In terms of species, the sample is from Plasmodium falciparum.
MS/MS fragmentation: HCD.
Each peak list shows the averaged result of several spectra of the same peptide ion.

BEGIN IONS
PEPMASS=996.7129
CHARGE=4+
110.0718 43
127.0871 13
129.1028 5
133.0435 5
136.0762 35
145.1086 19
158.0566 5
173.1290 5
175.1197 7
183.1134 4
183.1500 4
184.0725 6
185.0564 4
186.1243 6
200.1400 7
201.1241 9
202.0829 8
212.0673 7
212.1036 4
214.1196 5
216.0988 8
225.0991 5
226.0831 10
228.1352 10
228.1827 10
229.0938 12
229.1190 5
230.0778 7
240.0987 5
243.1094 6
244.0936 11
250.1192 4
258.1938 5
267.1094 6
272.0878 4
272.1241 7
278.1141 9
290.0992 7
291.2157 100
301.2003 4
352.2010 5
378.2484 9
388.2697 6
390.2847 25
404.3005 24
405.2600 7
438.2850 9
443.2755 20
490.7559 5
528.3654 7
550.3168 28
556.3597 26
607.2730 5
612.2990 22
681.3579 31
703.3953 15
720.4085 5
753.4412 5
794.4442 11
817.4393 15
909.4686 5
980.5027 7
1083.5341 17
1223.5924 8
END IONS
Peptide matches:
- (itraq4)-LANLM(ox)NYNELINNDDEHEQEQNVSSDIMC(cam)VK(itraq4) 90%
Modifications: an iTRAQ 4-plex tag on the N-terminus, oxidation on M5, carbamidomethylation on C29 and an iTRAQ 4-plex tag on K31 | Chemical formula: C159[13C]6H263N45[15N]2O61S3 | Share of listed intensity explained: 75% | Bonds covered: 14 of 30 | Residues the ladder does not order: A2-N3, N8-E9, L10-V23
Fragment matches:
- 291.2157: y1
- 390.2847: y2
- 550.3168: y3
- 681.3579: y4
- 794.4442: y5
- 909.4686: y6
- 1083.5341: y8
- 258.1938: b1
- 443.2755: b3
- 556.3597: b4
- 703.3953: b5
- 817.4393: b6
- 980.5027: b7
- 1223.5924: b9
- 753.4412: b6-CH4SO
- 528.3654: a4
- 186.1243: internal NV-CO
- 200.1400: internal NL-CO
- 201.1241: internal DI-CO
- 202.0829: internal ND-CO
- 214.1196: internal NV
- 216.0988: internal NE-CO
- 226.0831: internal NE-H2O
- 228.1352: internal NL
- 229.0938: internal NN
- 229.1190: internal DI
- 230.0778: internal ND
- 243.1094: internal QN
- 244.0936: internal NE
- 250.1192: internal NY-CO
- 267.1094: internal EH
- 272.0878: internal SSD-H2O
- 278.1141: internal NY
- 290.0992: internal SSD
- 110.0718: imm H
- 133.0435: imm C(cam)
- 136.0762: imm Y
- 145.1086: whole tag